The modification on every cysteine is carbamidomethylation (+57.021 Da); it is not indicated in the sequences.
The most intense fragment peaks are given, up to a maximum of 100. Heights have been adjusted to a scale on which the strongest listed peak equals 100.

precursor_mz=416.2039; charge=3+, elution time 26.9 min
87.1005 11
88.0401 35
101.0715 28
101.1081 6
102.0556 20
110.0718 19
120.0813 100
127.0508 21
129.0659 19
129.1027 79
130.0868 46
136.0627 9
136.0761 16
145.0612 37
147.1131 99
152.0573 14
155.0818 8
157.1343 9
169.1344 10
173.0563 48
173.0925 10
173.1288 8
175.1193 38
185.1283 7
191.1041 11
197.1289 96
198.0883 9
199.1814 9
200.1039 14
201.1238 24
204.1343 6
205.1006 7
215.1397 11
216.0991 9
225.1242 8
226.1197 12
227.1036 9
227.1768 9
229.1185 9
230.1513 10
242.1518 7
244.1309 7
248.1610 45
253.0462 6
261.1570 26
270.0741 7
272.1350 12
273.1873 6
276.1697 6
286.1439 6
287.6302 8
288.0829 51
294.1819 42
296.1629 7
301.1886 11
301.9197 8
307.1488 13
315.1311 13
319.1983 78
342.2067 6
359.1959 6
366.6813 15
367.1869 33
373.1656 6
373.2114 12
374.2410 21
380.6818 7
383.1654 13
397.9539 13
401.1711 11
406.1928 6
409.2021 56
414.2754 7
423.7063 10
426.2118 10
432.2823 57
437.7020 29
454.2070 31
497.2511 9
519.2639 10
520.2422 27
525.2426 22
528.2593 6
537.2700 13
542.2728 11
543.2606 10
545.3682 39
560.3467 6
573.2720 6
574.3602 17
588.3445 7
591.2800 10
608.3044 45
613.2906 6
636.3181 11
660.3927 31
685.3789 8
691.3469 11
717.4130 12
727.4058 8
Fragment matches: 88.0401 is immonium D | 101.1081 is immonium K | 102.0556 is immonium E | 110.0718 is immonium H | 120.0813 is immonium F | 129.1027 is y1-H2O | 130.0868 is y1-NH3 | 147.1131 is y1 | 205.1006 is b3^2+ | 244.1309 is y4^2+ | 272.1350 is b2 | 307.1488 is b5^2+ | 373.2114 is y3 | 380.6818 is b6^2+ | 409.2021 is b3 | 437.7020 is b7^2+ | 613.2906 is b5 | 691.3469 is y6
Best candidate: RDHFGFNPEK (high, 99%)
PTMs: none; Calculated monoisotopic mass: 1245.5891 Da; Error: +0.6 ppm; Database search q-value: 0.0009; From protein: SR-related and CTD-associated factor 8 (SCAF8, Q9UPN6); Location: 1082-1091; Organism: Homo sapiens

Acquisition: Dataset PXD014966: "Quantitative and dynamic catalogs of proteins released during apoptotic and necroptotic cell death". The biological material was derived from Homo sapiens. Recorded for this sample: treatment: vehicle (DMSO); time: 7 h; method: label-free. Proteins were cut into peptides with trypsin. Fragmentation mode: HCD.